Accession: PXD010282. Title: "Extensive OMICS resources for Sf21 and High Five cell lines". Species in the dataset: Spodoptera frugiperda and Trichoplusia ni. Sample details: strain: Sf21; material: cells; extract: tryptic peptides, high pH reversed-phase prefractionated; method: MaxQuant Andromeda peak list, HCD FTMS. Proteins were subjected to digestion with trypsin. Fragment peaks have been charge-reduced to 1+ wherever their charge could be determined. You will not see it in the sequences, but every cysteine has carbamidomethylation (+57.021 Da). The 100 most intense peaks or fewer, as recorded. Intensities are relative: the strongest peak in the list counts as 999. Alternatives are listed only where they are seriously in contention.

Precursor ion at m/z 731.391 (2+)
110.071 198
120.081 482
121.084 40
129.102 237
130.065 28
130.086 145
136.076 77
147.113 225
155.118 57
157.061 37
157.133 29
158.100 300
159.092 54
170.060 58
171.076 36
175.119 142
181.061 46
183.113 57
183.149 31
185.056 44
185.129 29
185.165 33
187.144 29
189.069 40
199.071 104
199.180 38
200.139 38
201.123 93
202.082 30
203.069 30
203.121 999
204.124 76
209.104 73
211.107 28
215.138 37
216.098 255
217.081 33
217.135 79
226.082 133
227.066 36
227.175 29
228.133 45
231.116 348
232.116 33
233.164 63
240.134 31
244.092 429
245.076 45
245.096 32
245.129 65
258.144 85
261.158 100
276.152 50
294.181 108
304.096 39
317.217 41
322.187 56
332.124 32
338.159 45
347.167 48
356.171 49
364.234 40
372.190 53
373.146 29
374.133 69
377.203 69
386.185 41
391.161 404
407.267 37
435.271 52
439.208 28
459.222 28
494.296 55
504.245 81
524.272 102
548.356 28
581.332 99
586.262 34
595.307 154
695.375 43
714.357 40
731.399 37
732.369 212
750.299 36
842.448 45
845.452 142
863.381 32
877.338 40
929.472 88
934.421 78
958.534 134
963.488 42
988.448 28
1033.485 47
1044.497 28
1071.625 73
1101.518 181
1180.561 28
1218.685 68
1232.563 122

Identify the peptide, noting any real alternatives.
NEFLLLHAFTEK
Probability: 99%

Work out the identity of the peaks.
immonium F 120.081 | b2 244.092 | b3 391.161 | a2 216.098 | y1-18 129.102 | y1 147.113 | immonium H 110.071 | y5 595.307 | y1-17 130.086 | y7 845.452 | y8 958.534 | b2-18 226.082 | y4 524.272 | y2-18 258.144 | b4 504.245 | y9 1071.625 | y3 377.203 | b3-17 374.133 | y10 1218.685 | internal-LHA 322.187 | internal-LLHA 435.271 | y2 276.152 | internal-HAF 356.171 | y6-18 714.357 | internal-LLH 364.234 | immonium F isotope 121.084 | b2-17 227.066 | b2 isotope 245.096

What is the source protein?
DNA polymerase (LOC118262491, A0A9R0CUN2, Spodoptera frugiperda), residues 818 to 829; number of other genes with the same peptide: 2.

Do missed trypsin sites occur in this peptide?
Missed sites: 0.

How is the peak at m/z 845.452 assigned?
You are looking at y7 at m/z 845.452, which corresponds to the last 7 residues (LHAFTEK), charge 1+.